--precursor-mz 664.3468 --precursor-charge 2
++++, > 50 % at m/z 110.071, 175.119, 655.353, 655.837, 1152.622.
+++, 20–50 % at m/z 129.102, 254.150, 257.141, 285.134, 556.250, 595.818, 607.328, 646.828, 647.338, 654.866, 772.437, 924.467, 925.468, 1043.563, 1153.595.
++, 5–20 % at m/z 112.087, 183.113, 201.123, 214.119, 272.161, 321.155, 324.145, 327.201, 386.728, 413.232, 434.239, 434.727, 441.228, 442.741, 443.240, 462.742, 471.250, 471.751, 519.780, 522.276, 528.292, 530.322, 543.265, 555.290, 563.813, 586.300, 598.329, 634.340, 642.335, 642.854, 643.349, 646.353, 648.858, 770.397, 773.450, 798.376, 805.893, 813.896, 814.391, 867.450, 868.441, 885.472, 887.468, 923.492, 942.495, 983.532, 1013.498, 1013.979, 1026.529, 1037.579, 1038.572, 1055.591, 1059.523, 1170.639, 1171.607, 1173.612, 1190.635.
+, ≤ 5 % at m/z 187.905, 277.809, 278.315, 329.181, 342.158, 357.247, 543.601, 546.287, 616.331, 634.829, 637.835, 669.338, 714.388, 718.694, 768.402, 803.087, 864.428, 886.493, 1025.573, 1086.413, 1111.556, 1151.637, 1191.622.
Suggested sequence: HFGVDLEQARR
Confidence: 0.99
Lower-ranked matches: none close
Modified residues: none
Theoretical neutral mass: 1326.6793 Da
Mass error: -0.2 ppm
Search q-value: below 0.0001
From protein: ATPase AAA-2 domain protein (Amuc_0059, B2ULB6)
Residues: 126-136
Identified fragments: Imm-H = 110.07 | Imm-R-NH3 = 112.09 | y1 = 175.12 | a2 = 257.14 | b2 = 285.13 | b3-H2O = 324.15 | b3 = 342.16 | y6²⁺ = 386.73 | a4 = 413.23 | b4 = 441.23 | y9²⁺ = 522.28 | y4 = 530.32 | b5 = 556.25 | y10²⁺ = 595.82 | y5-NH3 = 642.34 | parent-H2O²⁺ = 655.35 | parent-NH3²⁺ = 655.84 | b6 = 669.34 | y6 = 772.44 | b7 = 798.38 | y7 = 887.47 | y9-NH3 = 1026.53 | y9 = 1043.56 | b10 = 1153.60 | y10-NH3 = 1173.61 | y10 = 1190.64

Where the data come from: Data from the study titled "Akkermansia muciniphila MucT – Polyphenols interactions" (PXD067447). This one is from Akkermansia muciniphila ATCC BAA-835. Sample conditions: strain: MucT (ATCC BAA-835); material: cells; medium: basal medium; treatment: vehicle control; time: 12 h. The proteins underwent trypsin digestion. MS/MS on Orbitrap Exploris 480, fragmentation by HCD.